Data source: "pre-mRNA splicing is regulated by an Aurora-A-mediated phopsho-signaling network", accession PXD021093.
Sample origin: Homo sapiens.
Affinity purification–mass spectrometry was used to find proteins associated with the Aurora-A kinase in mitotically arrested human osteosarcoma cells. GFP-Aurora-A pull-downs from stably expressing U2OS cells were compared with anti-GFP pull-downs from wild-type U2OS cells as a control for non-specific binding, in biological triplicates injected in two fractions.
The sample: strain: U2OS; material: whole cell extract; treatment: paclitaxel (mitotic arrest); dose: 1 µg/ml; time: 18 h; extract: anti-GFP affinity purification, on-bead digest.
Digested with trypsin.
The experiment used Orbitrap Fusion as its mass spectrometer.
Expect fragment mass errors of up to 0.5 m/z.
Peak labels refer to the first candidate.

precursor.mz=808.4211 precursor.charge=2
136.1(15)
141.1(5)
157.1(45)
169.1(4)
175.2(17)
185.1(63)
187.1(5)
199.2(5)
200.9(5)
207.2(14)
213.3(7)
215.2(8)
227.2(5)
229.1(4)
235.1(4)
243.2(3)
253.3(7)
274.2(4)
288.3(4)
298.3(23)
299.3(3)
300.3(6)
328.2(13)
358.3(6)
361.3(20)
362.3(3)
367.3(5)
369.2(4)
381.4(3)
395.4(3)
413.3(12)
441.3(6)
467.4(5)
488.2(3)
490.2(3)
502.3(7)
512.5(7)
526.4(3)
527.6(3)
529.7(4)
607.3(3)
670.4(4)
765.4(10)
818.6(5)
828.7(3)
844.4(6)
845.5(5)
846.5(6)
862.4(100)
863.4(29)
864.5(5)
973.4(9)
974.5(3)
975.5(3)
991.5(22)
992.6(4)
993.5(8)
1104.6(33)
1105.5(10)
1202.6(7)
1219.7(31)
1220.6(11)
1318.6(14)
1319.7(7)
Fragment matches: 157.1: a2 or y1-18 | 175.2: y1 | 185.1: b2 | 274.2: y2 | 298.3: b3 | 361.3: y3 | 362.3: y3 M+1 | 369.2: a4 | 512.5: b5 | 607.3: y5 | 765.4: y7 | 844.4: y8-18 | 862.4: y8 | 863.4: y8 M+1 | 973.4: y9-18 | 991.5: y9 | 992.6: y9 M+1 | 1104.6: y10 | 1105.5: y10 M+1 | 1202.6: y11-17 | 1219.7: y11 | 1220.6: y11 M+1 | 1318.6: y12 | 1319.7: y12 M+1
Candidate peptides:
1. AILVDLEPGTMDSVR | 99%
Monoisotopic mass: 1614.8287 Da; Mass error: -0.7 ppm; Share of listed intensity explained: 68%; Bond coverage: 11 of 14; Residues the ladder does not order: A1-I2, G9-T10, M11-D12